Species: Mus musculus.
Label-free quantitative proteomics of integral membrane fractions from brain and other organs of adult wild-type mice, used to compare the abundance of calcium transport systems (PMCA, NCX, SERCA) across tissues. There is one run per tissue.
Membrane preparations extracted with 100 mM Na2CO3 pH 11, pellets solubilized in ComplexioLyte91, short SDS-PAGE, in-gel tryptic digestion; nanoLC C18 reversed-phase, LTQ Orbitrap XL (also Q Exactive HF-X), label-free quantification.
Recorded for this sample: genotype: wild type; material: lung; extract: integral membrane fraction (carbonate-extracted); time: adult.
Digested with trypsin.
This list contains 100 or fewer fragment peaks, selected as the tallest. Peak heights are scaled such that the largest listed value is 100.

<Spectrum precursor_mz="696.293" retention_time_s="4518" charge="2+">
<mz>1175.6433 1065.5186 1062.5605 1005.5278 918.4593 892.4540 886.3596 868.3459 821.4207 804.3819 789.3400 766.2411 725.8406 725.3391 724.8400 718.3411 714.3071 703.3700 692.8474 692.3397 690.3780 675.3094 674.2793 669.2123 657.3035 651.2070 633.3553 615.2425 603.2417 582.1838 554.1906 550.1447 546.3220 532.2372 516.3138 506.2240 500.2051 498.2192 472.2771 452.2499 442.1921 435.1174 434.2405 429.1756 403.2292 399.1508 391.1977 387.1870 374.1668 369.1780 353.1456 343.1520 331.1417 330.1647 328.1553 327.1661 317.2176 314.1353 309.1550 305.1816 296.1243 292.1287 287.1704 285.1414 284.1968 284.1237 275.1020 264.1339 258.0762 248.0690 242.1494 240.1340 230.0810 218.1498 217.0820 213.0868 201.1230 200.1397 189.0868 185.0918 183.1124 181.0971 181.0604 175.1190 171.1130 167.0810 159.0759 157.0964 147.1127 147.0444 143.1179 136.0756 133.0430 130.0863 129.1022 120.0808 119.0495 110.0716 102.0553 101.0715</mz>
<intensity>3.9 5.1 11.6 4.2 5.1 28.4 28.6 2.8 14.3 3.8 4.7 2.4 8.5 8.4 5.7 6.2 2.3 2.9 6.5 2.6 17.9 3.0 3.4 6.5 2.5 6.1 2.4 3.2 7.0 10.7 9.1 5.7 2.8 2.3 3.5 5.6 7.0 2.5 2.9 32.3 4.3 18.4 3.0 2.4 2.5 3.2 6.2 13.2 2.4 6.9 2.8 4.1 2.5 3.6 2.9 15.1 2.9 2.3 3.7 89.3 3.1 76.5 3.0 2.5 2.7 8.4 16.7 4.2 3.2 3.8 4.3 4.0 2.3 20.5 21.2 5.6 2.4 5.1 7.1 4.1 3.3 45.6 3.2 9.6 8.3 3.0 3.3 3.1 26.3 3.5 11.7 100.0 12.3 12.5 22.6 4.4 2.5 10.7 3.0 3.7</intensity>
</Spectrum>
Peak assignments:
101.07  Q immonium
120.08  F immonium
129.10  y1-H2O
130.09  y1-NH3
136.08  Y immonium
147.11  y1
159.08  int. SA
185.09  int. DP-CO
200.14  y2-H2O
201.12  y2-NH3
213.09  int. DP
218.15  y2
264.13  a2
275.10  b2-NH3
284.12  int. PDA
287.17  y3-H2O
292.13  b2
305.18  y3
374.17  b3-NH3
391.20  b3
399.15  int. DPDA
434.24  y4-H2O
435.12  int. PDAC(+47.98)
452.25  y4
506.22  b4
582.18  int. PDAC(+47.98)F
603.24  y5
674.28  y6
789.34  b7
868.35  y8-H2O
886.36  y8
Possible peptides:
  YQVDPDAC(+47.98)FSAK (confidence 90%)
Modifications: trioxidation on C8 | Elemental formula: C59H86N14O23S | Theoretical neutral mass: 1390.5711 Da | Explained intensity: 55% | Bond coverage: 9 of 11 | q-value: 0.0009 | Protein: Non-selective voltage-gated ion channel VDAC1 (Vdac1, Q60932) | Location: 238-249 | Observed mass: 1390.571 Da